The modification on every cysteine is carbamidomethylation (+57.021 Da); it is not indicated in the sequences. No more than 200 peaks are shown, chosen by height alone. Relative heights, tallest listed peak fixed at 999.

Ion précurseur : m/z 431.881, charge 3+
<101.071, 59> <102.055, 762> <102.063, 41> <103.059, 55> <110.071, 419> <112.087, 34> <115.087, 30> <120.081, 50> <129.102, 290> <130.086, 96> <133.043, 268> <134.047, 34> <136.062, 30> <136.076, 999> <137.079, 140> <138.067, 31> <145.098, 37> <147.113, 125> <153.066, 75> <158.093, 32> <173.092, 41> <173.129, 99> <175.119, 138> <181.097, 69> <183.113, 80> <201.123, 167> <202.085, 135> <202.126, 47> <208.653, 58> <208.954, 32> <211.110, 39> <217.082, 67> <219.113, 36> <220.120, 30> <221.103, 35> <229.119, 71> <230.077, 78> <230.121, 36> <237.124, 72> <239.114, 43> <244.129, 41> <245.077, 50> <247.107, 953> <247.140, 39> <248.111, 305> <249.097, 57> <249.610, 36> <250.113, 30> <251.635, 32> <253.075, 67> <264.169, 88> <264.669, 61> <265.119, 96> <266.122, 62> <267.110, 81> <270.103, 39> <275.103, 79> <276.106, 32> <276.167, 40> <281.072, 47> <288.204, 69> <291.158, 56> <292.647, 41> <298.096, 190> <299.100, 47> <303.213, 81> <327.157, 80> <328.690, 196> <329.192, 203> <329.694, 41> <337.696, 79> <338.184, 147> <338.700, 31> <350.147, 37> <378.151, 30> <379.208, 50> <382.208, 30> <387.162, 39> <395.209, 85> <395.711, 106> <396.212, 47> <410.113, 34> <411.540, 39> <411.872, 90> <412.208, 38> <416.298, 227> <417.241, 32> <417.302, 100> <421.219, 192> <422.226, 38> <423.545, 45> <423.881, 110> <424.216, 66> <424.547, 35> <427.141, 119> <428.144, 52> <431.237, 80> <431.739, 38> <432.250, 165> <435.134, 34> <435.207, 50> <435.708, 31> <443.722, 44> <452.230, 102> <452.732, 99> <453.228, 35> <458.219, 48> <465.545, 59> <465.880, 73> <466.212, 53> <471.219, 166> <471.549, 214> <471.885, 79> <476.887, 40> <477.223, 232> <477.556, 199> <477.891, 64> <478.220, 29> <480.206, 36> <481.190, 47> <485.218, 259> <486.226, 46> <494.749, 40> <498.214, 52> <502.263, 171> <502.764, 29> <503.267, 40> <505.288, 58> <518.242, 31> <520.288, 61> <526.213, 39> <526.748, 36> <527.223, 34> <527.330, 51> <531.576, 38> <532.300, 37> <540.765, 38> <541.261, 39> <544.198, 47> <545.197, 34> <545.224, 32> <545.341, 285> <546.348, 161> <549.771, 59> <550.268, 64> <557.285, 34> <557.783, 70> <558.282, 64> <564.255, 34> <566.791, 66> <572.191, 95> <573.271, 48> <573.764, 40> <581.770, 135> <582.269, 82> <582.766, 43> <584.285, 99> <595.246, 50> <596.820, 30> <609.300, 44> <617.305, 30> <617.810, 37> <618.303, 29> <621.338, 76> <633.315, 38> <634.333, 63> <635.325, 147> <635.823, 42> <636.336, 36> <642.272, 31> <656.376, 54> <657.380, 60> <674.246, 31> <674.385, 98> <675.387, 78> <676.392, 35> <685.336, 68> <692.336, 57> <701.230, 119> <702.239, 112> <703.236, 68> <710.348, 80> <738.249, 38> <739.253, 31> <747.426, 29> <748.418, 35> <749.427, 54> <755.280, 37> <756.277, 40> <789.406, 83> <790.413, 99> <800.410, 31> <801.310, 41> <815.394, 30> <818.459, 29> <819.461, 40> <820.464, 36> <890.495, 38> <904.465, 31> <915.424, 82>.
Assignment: IQHTETVM[Oxidation]YR
Conf.: 99%
Calculated monoisotopic mass: 1292.6183 Da
Matched intensity: 26%
Bonds covered: 7 of 9
Protein: Uroporphyrinogen-III synthase (DW712_23340, A0A3E4IJI4)
Assignments:
* 136.076 = immonium Y
* 102.055 = immonium E
* 110.071 = immonium H
* 485.218 = y3
* 421.219 = y3-64
* 338.184 = y2
* 137.079 = immonium Y iso1
* 175.119 = y1
* 581.770 = y9-18^2
* 584.285 = y4
* 915.424 = y7
* 582.269 = y9-18^2 iso1
* 710.348 = b6
* 621.338 = y5-64
* 685.336 = y5
* 520.288 = y4-64
* 101.071 = immonium Q
* 692.336 = b6-18
* 103.059 = immonium E iso1
* 379.208 = b3
* 458.219 = y7^2
* 486.226 = y3 iso1
* 609.300 = b5
* 582.766 = y9-18^2 iso2
* 292.647 = y4^2
* 494.749 = y8-64^2
* 422.226 = y3-64 iso1
* 526.748 = y8^2
* 112.087 = immonium R-17
* 158.093 = y1-17
Further peaks fit a co-eluting peptide: EYCHEVNDEELRK, 4+, precursor 430.95. Ions: y1 147.113, y2 303.213, y3 416.298, y4 545.341, y5 674.385, y6 789.406

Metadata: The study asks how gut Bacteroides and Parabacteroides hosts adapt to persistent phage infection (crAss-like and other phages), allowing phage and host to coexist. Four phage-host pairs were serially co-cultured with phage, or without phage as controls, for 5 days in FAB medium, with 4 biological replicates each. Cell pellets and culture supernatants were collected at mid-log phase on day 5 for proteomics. The sample was digested using trypsin. Instrument: Orbitrap Exploris 480, HCD.